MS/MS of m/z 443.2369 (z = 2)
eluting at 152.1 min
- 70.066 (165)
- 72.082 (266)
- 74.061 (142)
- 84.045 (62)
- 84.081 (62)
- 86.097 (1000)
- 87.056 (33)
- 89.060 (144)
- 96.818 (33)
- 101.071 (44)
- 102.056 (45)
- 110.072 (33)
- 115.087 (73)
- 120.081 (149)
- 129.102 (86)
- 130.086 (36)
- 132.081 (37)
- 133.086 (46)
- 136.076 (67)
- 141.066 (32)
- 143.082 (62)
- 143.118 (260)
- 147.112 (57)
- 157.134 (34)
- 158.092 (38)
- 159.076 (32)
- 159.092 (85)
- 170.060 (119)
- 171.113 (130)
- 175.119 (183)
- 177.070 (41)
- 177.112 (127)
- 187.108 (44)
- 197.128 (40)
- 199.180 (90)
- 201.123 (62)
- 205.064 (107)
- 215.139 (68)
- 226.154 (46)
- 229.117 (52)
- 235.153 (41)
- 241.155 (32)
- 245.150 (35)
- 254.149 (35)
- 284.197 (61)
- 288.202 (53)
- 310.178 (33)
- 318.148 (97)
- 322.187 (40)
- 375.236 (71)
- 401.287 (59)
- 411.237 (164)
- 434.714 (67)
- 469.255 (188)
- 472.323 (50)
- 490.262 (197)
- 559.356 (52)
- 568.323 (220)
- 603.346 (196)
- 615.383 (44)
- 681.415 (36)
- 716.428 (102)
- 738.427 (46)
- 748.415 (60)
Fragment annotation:
- y1, 175.119
- y2, 322.187
- y3, 469.255
- y4, 568.323
- y5, 681.415
- y6, 738.427
- b2, 205.064
- b3, 318.148
- y1-NH3, 158.092
- b2-CH4SO, 141.066
- b3-CH4SO, 254.149
- a2, 177.070
- p-CH4SO 2+, 411.237
- imm V, 72.082
- imm L/I, 86.097
- imm F, 120.081
Proposed peptide: M[+15.9949]GLVFFR (confidence 99%)
Calculated monoisotopic mass: 884.4578 Da
Precursor mass error: +1.6 ppm
Bonds covered: 6 of 6
Precursor neutral mass: 884.459 Da
Likely interfering peptide: GLLLDLSR/2 at m/z 443.77, with b2 171.113, b3 284.197, y3 375.236, y4 490.262, y5 603.346, y6 716.428

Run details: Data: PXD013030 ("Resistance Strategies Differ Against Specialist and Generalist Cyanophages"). Sample conditions: organism: Synechococcus; treatment: uninfected. Digestion was done with trypsin. The instrument was Q Exactive, and the fragmentation method was HCD.